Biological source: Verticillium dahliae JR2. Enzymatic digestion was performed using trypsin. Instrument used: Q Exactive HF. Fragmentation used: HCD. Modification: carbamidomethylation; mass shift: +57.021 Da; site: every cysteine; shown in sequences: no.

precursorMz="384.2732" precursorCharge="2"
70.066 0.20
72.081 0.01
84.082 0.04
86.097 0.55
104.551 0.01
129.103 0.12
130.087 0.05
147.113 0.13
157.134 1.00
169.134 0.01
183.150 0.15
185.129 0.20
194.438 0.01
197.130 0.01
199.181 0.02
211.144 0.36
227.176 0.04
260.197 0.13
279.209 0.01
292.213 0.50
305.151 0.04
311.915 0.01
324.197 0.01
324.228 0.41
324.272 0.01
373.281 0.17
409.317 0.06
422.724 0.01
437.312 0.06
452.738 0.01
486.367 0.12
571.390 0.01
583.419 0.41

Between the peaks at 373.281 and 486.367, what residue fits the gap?
Gap of 113.086 observed, consistent with residue mass 113.084 for leucine or isoleucine (L/I).

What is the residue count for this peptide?
7 residues long.

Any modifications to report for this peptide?
No modification to report.

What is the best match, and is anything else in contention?
1) ALPLLIK, 0.98

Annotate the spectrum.
157.134 [a2]; 86.097 [immonium L/I]; 292.213 [y5(2+)]; 324.228 [internal LPL]; 583.419 [y5]; 211.144 [internal LP]; 185.129 [b2]; 70.066 [immonium P]; 373.281 [y3]; 183.150 [internal LP-CO]; 147.113 [y1]; 260.197 [y2]; 486.367 [y4]; 129.103 [y1-H2O]; 437.312 [internal LPLL]; 130.087 [y1-NH3]; 84.082 [immonium K-NH3]; 227.176 [internal LL]; 199.181 [internal LL-CO]

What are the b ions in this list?
b2.

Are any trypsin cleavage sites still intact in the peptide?
No site was missed.

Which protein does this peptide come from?
Trehalase (BJF96_g7524, A0A2J8BWL3), residues 249 to 255.

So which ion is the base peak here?
At m/z 157.134 the ion is a2, which denotes the first 2 residues (AL), charge 1+, minus CO.